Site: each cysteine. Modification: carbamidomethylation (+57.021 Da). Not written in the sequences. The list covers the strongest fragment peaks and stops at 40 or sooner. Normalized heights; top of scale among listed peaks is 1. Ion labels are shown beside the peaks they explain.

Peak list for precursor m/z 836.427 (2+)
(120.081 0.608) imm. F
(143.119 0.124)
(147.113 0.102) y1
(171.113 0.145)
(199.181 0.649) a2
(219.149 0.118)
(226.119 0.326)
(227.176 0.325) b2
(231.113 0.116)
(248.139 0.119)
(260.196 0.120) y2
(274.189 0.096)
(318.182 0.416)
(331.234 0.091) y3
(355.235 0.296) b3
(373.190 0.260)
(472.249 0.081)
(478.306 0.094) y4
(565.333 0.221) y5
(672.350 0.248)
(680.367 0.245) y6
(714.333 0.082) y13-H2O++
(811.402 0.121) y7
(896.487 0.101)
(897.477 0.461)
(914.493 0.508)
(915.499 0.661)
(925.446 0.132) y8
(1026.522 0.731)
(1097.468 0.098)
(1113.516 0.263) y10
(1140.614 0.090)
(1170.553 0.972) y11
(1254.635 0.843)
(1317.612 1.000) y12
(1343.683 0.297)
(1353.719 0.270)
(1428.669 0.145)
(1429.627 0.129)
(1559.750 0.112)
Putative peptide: LIQFGSTNMDSFALK
Reliability: 99%
Lower-ranked matches: none
Intensity explained: 45%; Backbone bonds with an ion: 12 of 14; Protein: DNA polymerase epsilon catalytic subunit (LOC113505019, A0A7E5WSR5); Taxon: Trichoplusia ni; Neutral mass: 1670.839 Da

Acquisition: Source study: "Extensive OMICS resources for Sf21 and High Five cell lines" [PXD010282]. The study covers Spodoptera frugiperda and Trichoplusia ni. Sample details: strain: High Five; material: cells; extract: tryptic peptides, high pH reversed-phase prefractionated; method: MaxQuant Andromeda peak list, HCD FTMS. The digest was prepared with trypsin. Where isotope peaks gave a fragment's charge, it was converted to its singly charged m/z.